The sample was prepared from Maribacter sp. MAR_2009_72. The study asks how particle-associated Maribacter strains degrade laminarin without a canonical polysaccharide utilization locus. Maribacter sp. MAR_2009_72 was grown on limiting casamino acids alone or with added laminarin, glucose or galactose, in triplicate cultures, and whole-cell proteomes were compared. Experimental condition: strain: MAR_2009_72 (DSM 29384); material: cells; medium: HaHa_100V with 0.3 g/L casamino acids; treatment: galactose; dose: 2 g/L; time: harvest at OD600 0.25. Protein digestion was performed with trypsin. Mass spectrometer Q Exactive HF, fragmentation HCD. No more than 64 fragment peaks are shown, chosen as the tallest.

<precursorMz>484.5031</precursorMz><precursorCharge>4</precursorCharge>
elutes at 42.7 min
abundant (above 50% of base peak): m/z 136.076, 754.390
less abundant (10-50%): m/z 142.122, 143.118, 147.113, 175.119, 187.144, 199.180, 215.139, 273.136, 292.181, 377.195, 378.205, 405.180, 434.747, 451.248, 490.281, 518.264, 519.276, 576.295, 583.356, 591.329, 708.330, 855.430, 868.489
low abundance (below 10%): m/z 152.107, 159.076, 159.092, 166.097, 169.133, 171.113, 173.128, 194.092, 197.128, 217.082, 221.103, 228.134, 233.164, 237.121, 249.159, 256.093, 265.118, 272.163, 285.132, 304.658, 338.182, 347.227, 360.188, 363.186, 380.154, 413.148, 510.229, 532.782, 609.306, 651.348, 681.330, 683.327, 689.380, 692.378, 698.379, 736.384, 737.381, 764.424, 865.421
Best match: M(+15.99)KEIYDTGIIGDVHTVK (99%)
Error: +0.7 ppm
Backbone bonds with an ion: 9 of 16
Precursor neutral mass: 1933.983 Da
Residues whose order the peaks leave open: M1-E3, D6-I9, V13-H14, T15-V16
Explained peaks: 136.076: Imm-Y, 147.113: y1, 272.163: internal-TGI, 292.181: y5(2+), 338.182: internal-VHT, 347.227: y3, 378.205: y7(2+), 405.180: b3, 434.747: y8(2+), 518.264: b4, 583.356: y5, 681.330: b5, 698.379: y6, 868.489: y8
Probably co-isolated: LTYTLAMR, 2+, precursor 484.77. Ions: 175.119: y1, 215.139: b2, 377.195: y3, 490.281: y4, 591.329: y5, 754.390: y6